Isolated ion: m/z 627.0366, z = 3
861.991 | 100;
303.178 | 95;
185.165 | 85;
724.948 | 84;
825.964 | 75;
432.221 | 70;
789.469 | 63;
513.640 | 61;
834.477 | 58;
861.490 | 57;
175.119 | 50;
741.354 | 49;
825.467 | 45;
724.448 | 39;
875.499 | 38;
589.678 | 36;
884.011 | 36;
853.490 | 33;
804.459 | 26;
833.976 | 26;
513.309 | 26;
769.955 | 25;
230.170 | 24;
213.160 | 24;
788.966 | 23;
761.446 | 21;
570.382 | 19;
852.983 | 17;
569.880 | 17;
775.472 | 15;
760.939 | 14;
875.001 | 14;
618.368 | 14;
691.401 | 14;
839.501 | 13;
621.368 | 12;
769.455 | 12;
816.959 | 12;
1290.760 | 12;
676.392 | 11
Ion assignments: 175.119 y1, 303.178 y2, 432.221 y3, 741.354 y6, 769.455 y11(2+), 513.309 y11(3+), 833.976 y12(2+), 213.160 b2, 569.880 b8(2+), 724.448 b11(2+), 788.966 b12(2+), 760.939 y11-NH3(2+), 825.467 y12-NH3(2+), 875.001 y13-NH3(2+), 185.165 a2, 621.368 precursor-NH3(3+), 230.170 intact tag, 570.382 b8(2+) M+1, 761.446 y11-NH3(2+) M+1, 825.964 y12-NH3(2+) M+1
Sequence: IVEGILK(+229.16)RPPDEQR 0.85
Formula: C80[13C]4H144N23[15N]O24 | Theoretical neutral mass: 1878.0890 Da | Mass error: -0.5 ppm | Protein match: Elongin-B (ELOB, Q15370) | Location: 30-43 | Protein's organism: Homo sapiens

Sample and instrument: Organism(s): Homo sapiens. The sample: material: cultured cells. Enzymatic digestion was performed using trypsin. The instrument in this experiment was Orbitrap Fusion Lumos; ions were fragmented by HCD.